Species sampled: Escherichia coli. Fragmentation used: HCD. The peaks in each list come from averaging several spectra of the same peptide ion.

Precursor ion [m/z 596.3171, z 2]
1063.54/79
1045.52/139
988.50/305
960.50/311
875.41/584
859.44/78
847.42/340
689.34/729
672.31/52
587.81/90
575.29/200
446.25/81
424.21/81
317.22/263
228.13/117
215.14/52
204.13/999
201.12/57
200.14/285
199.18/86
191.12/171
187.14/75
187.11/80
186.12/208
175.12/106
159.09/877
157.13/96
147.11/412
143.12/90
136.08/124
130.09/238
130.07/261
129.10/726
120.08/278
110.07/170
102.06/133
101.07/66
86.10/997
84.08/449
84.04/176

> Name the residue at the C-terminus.
Lysine, written K.

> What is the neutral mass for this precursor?
From (m/z − 1.00728) × 2 we get 1190.620 Da.

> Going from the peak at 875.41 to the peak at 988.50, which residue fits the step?
The distance between the peaks is 113.09, which fits the residue mass of leucine or isoleucine (L/I), 113.08.

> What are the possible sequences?
RAFAENWLGK - secure, 99%

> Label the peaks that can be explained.
* 204.13 = y2
* 86.10 = L/I immonium
* 159.09 = W immonium
* 689.34 = b6
* 129.10 = y1-18
* 875.41 = b7
* 84.08 = K-17 immonium
* 147.11 = y1
* 847.42 = a7
* 960.50 = a8
* 988.50 = b8
* 120.08 = F immonium
* 317.22 = y3
* 130.09 = y1-17
* 186.12 = y2-18
* 575.29 = b5
* 84.04 = E-18 immonium
* 1045.52 = b9
* 102.06 = E immonium
* 587.81 = parent-17^2
* 446.25 = b4
* 187.11 = y2-17
* 672.31 = b6-17

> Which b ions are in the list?
b4, b5, b6, b7, b8 and b9.

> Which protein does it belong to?
Succinate--CoA ligase [ADP-forming] subunit beta (sucC, P0A836), residues 70 to 79.